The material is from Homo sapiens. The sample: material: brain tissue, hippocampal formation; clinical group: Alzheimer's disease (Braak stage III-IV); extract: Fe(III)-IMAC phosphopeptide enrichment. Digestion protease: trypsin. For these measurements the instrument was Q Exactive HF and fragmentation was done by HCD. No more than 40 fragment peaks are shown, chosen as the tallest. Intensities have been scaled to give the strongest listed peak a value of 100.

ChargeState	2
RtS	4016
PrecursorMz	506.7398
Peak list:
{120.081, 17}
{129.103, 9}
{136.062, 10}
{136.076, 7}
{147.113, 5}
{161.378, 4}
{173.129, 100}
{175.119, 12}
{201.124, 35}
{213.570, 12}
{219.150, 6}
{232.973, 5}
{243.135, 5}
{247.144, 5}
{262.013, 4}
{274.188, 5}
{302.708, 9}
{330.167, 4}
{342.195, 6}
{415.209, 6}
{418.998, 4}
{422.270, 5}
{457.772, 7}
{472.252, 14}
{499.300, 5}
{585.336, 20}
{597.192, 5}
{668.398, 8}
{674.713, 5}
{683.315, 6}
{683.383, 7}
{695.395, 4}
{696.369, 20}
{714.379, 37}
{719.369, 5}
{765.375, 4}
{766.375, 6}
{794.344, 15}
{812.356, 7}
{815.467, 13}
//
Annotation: y1 at 175.119, y2 at 274.188, y5 at 683.315, y6 at 812.356, b2 at 201.124, b3 at 330.167, y4-H3PO4 at 472.252, y5-H3PO4 at 585.336, y6-H3PO4 at 714.379, y6-H2O at 794.344, a2 at 173.129, internal-IE at 243.135
Best candidate: SIELES(+79.97)VR
P(correct): 98%
PTMs: phosphorylation on S6
Matched intensity: 56%
From protein: Neurofilament medium polypeptide (NEFM, P07197)
Protein positions: 328-335
Taxon: Homo sapiens
Observed mass: 1011.465 Da